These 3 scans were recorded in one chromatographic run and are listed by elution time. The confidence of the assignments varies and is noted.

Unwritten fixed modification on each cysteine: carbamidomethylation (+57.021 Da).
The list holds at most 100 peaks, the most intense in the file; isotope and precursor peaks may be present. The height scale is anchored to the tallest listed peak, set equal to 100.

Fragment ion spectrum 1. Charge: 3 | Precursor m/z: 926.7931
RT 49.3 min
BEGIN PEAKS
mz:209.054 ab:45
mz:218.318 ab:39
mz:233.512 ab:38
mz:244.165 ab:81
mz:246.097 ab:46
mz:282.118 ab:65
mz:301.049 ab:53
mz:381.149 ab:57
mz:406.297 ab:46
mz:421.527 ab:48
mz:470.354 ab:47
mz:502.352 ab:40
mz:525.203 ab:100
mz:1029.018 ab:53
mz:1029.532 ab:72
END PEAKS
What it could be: {"GSHAGDPVPLYDNLGSLHHSITAGHPK selected as M+1": "tentative"}
Ion assignments: y2 at 244.165; y19++ at 1029.018; b3 at 282.118; b6 at 525.203; int HAGD at 381.149

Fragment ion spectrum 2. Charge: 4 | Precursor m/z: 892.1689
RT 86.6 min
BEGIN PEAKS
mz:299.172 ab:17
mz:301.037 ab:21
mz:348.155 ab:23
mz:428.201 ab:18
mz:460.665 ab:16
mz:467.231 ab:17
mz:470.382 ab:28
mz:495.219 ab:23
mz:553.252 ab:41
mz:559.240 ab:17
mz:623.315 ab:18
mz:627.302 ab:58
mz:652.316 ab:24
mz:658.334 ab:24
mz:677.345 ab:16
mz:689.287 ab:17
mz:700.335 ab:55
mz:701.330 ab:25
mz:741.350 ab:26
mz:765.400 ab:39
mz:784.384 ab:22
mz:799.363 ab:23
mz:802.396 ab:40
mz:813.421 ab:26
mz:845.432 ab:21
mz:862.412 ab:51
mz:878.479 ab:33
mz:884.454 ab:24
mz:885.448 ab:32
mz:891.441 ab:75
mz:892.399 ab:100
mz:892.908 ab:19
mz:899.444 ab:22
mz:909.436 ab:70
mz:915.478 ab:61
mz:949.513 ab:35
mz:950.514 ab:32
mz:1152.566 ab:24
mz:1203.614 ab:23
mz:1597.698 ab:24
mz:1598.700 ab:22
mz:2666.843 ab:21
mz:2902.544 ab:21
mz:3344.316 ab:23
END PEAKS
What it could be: {"GSIKEAESILAQNPSYFMPDQFSNPANPAM(+15.99)HR selected as M+2": "tentative", "GSIKEAESILAQN(+0.98)PSYFMPDQFSNPANPAM(+15.99)HR selected as M+1": "speculative"}
Ion assignments under the best match: y5 at 627.302; y6 at 741.350; y8 at 909.436; y14 at 1597.698; y14++ at 799.363; b8 at 802.396; b9 at 915.478; y6-CH4SO at 677.345; y8-CH4SO at 845.432; b8-H2O at 784.384; int PSY at 348.155; int PDQFSN at 689.287; y14 iso1 at 1598.700

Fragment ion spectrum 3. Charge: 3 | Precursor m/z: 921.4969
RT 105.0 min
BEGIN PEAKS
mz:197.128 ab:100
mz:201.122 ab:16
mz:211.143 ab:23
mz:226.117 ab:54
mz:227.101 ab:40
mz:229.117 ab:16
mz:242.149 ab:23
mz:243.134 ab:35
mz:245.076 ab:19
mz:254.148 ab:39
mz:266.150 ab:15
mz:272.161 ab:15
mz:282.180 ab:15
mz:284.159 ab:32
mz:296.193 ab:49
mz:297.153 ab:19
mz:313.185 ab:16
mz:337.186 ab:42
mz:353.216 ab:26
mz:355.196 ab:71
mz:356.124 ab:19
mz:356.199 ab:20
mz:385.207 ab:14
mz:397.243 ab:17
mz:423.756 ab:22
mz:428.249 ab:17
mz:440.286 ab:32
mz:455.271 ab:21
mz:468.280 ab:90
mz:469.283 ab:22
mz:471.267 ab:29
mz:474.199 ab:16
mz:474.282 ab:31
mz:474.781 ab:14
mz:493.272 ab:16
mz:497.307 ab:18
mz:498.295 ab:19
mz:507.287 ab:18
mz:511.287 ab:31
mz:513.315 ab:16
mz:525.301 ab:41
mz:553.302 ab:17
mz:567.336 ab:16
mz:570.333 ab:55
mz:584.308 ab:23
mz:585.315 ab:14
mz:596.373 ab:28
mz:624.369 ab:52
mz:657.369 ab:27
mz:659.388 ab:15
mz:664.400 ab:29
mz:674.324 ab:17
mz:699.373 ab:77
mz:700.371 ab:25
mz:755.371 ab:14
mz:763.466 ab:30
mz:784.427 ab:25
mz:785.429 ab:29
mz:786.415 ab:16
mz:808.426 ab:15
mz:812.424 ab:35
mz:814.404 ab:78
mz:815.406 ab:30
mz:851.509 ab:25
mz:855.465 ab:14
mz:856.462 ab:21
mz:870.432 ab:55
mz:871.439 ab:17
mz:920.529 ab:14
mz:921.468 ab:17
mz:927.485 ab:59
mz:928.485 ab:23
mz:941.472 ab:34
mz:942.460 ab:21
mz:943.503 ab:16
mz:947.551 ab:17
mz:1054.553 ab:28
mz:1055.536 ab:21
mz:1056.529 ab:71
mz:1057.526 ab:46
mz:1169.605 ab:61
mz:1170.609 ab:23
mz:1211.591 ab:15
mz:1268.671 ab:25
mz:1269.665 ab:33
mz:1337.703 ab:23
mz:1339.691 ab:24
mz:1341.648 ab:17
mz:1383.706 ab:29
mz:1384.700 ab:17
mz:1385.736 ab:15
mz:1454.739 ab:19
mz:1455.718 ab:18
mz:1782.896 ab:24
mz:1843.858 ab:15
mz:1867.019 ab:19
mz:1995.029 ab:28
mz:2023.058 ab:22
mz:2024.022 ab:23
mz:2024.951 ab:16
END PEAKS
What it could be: {"GVPVSALPVVTTWADVIELDEGRLQP selected as M+1": "firm"}
Intensity explained: 50%; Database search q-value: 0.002
Ion assignments: y4 at 513.315; y5 at 570.333; y6 at 699.373; y7 at 814.404; y8 at 927.485; y9 at 1056.529; y10 at 1169.605; y11 at 1268.671; y12 at 1383.706; y13 at 1454.739; b3 at 254.148; b4 at 353.216; b6 at 511.287; b7 at 624.369; y2-H2O at 226.117; y2-NH3 at 227.101; y5-NH3 at 553.302; y18-H2O at 2023.058; y18-NH3 at 2024.022; b6-H2O at 493.272; a7 at 596.373; int PVS-H2O at 266.150; int SAL at 272.161; int ALP at 282.180; int PVS at 284.159; int VPV at 296.193; int PVSA at 355.196; int PVVT at 397.243; int GRLQ at 455.271; int PVSAL at 468.280; int TWAD at 474.199; int PVSA iso1 at 356.199; int PVSAL iso1 at 469.283; y6 iso1 at 700.371; y7 iso1 at 815.406; y8 iso1 at 928.485; y9 iso1 at 1057.526; y10 iso1 at 1170.609; y11 iso1 at 1269.665; y12 iso1 at 1384.700

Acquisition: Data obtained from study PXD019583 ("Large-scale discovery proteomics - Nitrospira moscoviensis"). Source species: Nitrospira moscoviensis. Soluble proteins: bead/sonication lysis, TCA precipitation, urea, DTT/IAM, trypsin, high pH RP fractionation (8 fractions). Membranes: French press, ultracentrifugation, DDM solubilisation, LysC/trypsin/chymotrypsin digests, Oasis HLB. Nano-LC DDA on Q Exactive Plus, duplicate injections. The sample: run type: fraction series; strain: M-1; genome: NZ_CP011801.1; material: cells; medium: NOB mineral salts medium with nitrite; setting: membrane bioreactor, steady state; extract: soluble protein fraction, high pH reversed-phase fractionated; fraction: high pH fraction 6. The digesting enzyme was trypsin.